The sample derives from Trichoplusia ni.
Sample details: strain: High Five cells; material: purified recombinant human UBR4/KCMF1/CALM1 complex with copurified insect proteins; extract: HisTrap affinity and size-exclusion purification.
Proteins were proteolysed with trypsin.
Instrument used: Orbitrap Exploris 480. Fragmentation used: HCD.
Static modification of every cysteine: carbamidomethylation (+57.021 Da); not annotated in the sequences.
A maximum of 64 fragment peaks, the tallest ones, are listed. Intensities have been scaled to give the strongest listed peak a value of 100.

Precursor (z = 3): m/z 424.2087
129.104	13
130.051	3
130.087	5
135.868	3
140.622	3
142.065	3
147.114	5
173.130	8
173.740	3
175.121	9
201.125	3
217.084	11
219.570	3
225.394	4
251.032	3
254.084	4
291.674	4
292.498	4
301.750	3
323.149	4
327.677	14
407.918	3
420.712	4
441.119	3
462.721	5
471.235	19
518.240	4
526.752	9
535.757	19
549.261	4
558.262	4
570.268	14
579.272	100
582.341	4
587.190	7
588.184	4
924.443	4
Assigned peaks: y1 +R (175.12) | y5^2+ (327.68) | y7^2+ +GE (420.71) | y8^2+ +T (471.24) | y9^2+ +E (535.76) | y10^2+ +S (579.27) | b2 +IS (201.13) | y8-NH3 (924.44) | y8-NH3^2+ (462.72) | y9-H2O^2+ (526.75) | y10-H2O^2+ (570.27) | a2 (173.13) | int(SE) (217.08)
Candidates, best first:
1) ISETGEHRGER, secure, 99%
Molecular formula: C50H83N19O20
Monoisotopic mass: 1269.6062 Da
Share of listed intensity explained: 69%
Bond coverage: 6 of 10
Protein: Asparagine--tRNA ligase, cytoplasmic (LOC113503013, A0A7E5WIQ6)
Location: 123-133
Taxon: Trichoplusia ni
Stretches of unproven order: G5-E6, H7-E10